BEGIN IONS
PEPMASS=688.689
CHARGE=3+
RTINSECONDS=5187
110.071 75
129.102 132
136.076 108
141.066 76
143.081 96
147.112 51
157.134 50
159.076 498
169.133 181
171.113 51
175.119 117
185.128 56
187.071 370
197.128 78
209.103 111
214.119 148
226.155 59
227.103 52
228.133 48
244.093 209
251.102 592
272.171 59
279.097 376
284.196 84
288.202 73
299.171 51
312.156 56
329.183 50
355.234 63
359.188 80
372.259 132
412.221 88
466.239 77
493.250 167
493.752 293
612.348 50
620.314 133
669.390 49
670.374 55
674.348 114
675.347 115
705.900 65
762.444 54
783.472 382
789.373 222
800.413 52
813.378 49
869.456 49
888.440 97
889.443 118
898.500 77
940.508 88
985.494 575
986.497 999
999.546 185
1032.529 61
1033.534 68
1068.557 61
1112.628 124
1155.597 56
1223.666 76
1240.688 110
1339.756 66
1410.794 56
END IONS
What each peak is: 147.11 y1 +K; 674.35 y13 2+; 209.10 b2 +AH; 466.24 b5 +SGL; 620.31 b7 +PG; 359.19 b8 2+ +P; 1032.53 b11 +MAL; 129.10 y1-H2O; 110.07 imm(H); 1033.53 b11 M+1
Interpretation: AHSGLPGPMALGNDLADKATK
Estimated probability: 90%
Chemical formula: C88H146N26O29S
Matched intensity: 10%
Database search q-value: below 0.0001

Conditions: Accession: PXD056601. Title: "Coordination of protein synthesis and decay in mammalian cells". Sample source (organism): Mus musculus. Proteins were digested with trypsin. MS/MS on Orbitrap Exploris 480, fragmentation by HCD.